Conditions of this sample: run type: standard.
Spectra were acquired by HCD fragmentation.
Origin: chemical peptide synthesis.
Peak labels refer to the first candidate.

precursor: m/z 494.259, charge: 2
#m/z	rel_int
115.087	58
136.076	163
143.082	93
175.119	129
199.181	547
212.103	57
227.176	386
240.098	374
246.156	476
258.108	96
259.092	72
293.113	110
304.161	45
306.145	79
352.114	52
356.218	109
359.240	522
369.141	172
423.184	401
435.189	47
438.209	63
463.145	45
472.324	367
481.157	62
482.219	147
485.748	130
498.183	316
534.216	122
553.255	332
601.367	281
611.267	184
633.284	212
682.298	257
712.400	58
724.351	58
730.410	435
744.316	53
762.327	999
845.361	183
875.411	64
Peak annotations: 175.119: y1 +R, 246.156: y2 +A, 359.240: y3 +L, 472.324: y4 +L, 601.367: y5 +E, 730.410: y6 +E, 258.108: b2 +EQ, 712.400: y6-H2O, 240.098: b2-H2O, 369.141: b3-H2O, 498.183: b4-H2O, 611.267: b5-H2O, 724.351: b6-H2O, 485.748: prec-NH3(2+), 199.181: int(LL-CO), 227.176: int(LL), 259.092: int(EE), 356.218: int(ELL)
Possible identities:
1) EQEELLAR | 99%
Mods: none | Backbone bonds with an ion: 6 of 7 | Order taken from the database: E1-Q2
Apparently also in the isolation window: AAYEAFC(+57.02)R/2 at m/z 494.22, with 143.082: b2, 306.145: b3, 435.189: b4, 482.219: y3, 553.255: y4, 682.298: y5, 845.361: y6